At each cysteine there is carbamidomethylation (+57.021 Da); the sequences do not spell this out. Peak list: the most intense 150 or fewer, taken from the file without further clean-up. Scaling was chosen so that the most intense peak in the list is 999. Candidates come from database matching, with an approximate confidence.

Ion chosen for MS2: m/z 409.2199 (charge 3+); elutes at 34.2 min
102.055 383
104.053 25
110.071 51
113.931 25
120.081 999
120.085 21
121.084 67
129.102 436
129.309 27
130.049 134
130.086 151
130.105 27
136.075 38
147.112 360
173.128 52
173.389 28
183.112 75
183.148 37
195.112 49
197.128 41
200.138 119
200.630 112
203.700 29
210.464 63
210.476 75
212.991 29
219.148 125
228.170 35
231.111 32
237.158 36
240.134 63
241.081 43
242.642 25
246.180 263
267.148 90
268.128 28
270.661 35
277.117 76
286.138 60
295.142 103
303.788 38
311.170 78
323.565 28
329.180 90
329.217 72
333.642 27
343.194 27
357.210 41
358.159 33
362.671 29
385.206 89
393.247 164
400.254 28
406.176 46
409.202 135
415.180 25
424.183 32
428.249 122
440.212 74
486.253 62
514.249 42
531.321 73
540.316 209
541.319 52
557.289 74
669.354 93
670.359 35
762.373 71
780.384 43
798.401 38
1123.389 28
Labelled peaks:
147.112,y1 +K
246.180,y2 +V
393.247,y3 +F
197.128,y3^2+
540.316,y4 +F
270.661,y4^2+
669.354,y5 +E
798.401,y6 +E
200.138,b2 +AK
329.180,b3 +E
428.249,b4 +V
557.289,b5 +E
129.102,y1-H2O
130.086,y1-NH3
228.170,y2-H2O
780.384,y6-H2O
183.112,b2-NH3
311.170,b3-H2O
400.254,a4
267.148,int. FF-CO
277.117,int. EF
295.142,int. FF
357.210,int. KEV
358.159,int. EVE
406.176,int. EFF-H2O
424.183,int. EFF
486.253,int. KEVE
102.055,imm E
120.081,imm F
121.084,imm F 13C
541.319,y4 13C
670.359,y5 13C
Proposed peptide: AKEVEEFFVK
Probability: 99%
Not ruled out: -
PTMs: none
Formula: C58H88N12O17
Mass error: -1.0 ppm
Intensity explained: 69%
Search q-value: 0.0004
Source protein: Aminopeptidase (LOC116307796, A0A6P8J852)
Residues: 861-870
Measured neutral mass: 1224.638 Da
Order taken from the database: A1-K2

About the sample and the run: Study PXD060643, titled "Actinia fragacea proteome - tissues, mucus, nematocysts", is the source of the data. The sample was taken from Actinia fragacea. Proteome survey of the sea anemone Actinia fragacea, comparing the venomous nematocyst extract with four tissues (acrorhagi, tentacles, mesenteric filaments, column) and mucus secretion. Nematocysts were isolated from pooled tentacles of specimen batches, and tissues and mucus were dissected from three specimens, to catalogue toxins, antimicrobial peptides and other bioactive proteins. Digestion protease: trypsin. The mass spectrometer used was Q Exactive HF, with HCD as the fragmentation method.